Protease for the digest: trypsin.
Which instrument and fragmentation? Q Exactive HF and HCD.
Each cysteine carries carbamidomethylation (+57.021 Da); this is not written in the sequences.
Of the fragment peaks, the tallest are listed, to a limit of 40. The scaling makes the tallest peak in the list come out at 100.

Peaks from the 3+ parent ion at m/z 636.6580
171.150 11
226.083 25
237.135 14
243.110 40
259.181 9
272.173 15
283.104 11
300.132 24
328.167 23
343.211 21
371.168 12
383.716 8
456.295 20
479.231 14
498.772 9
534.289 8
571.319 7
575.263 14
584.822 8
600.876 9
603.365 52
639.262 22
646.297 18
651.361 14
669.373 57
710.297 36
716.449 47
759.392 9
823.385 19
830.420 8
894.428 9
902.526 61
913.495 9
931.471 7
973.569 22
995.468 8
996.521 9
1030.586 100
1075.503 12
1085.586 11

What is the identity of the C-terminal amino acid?
Lysine, i.e. K.

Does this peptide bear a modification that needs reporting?
Yes, oxidation on M17.

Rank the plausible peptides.
VHTFLAPFTALACGGAM(+15.99)K
Posterior probability: 99%

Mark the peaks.
237.135 -> b(2); 383.716 -> b(7)++; 479.231 -> y(5); 498.772 -> b(9)-H2O++; 534.289 -> b(10)-H2O++; 575.263 -> y(6)-CH4SO; 639.262 -> y(6); 646.297 -> y(7)-CH4SO; 651.361 -> b(6)-H2O; 669.373 -> b(6); 710.297 -> y(7); 823.385 -> y(8); 830.420 -> y(9)-CH4SO; 894.428 -> y(9); 913.495 -> b(8); 931.471 -> y(10)-CH4SO; 995.468 -> y(10); 996.521 -> b(9)-H2O; 1085.586 -> b(10)

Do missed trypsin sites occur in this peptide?
No missed cleavages.